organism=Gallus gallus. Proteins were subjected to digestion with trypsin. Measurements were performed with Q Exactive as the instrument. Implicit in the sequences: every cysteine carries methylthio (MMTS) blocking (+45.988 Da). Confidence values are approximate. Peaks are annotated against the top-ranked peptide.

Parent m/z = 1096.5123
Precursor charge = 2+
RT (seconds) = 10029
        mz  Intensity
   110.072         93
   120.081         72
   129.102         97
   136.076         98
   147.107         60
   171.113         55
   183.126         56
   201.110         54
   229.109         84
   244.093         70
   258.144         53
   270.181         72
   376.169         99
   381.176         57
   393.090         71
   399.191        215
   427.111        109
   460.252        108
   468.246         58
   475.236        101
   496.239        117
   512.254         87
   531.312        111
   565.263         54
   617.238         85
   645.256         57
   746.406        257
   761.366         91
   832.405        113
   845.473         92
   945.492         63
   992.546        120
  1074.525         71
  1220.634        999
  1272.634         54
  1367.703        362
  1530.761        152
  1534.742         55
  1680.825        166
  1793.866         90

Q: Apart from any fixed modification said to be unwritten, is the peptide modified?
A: Nope.

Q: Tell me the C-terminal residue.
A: Lysine [K].

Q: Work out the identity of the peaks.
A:
531.312: y5
746.406: y7 +SQ
845.473: y8 +V
992.546: y9 +F
1220.634: y11 +PM
1367.703: y12 +F
1530.761: y13 +Y
171.113: b2 +LG
270.181: b3 +V
129.102: y1-H2O
258.144: y2-H2O
496.239: b5-NH3
244.093: int EN
376.169: int FPM
393.090: int ENC
427.111: int NCY
475.236: int PMFV
120.081: F immonium
136.076: Y immonium

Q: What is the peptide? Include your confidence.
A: LGVENCYFPMFVSQAALEK
Assignment confidence: 99%
Alternatives: none close

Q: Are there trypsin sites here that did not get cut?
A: None present.

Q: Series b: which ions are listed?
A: b2 and b3.

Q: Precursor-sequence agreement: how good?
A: The calculated m/z comes out at 1096.5149, for an error of -2.4 ppm.